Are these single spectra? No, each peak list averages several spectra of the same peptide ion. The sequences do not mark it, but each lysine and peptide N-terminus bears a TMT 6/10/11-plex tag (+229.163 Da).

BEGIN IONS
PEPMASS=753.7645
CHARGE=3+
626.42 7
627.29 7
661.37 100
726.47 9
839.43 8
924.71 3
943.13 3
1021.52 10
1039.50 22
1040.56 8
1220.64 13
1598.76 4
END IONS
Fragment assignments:
- 661.37: y4
- 1220.64: y9
- 627.29: b3 +LHF
- 726.47: b4 +V
- 839.43: b5 +L
- 1039.50: b7 +VT
- 626.42: b9^2 +PD
- 1598.76: b12 +FEA
- 1021.52: b7-18
- 1040.56: b7 M+1
Possible sequences:
- LHFVLVTPDFEAPTSK (0.90)
Modified residues: only the fixed ones | Monoisotopic mass: 2258.2717 Da

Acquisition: Sample origin: Zea mays. The spectra were recorded with CID fragmentation. The fragment scans are low resolution (about ±0.5 m/z).